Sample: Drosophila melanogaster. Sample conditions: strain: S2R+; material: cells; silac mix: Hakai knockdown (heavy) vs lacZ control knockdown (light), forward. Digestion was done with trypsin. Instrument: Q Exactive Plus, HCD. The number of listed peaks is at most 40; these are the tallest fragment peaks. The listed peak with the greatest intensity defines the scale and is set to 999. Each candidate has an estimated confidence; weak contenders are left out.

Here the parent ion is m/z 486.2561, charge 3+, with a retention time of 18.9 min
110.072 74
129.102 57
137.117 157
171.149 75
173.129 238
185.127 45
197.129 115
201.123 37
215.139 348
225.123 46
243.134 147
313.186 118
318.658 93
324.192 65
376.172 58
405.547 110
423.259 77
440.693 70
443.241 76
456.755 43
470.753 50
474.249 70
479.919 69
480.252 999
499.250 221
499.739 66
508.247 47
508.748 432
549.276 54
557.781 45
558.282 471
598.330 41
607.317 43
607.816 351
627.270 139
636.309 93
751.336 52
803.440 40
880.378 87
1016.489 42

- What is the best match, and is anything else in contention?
  ELVVK[Label:13C(6)15N(2)]EDHGEQR[Label:13C(6)15N(4)], confident, 99%

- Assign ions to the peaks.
  185.127 y1, 313.186 y2, 499.250 y4, 636.309 y5, 318.658 y5^2+, 751.336 y6, 376.172 y6^2+, 880.378 y7, 440.693 y7^2+, 1016.489 y8, 508.748 y8^2+, 558.282 y9^2+, 607.816 y10^2+, 405.547 y10^3+, 443.241 y11^3+, 243.134 b2, 499.739 y8-18^2+, 549.276 y9-18^2+, 225.123 b2-18, 324.192 b3-18, 423.259 b4-18, 803.440 b7-18, 470.753 b8-18^2+, 215.139 a2, 480.252 precursor-18^3+, 110.072 H immonium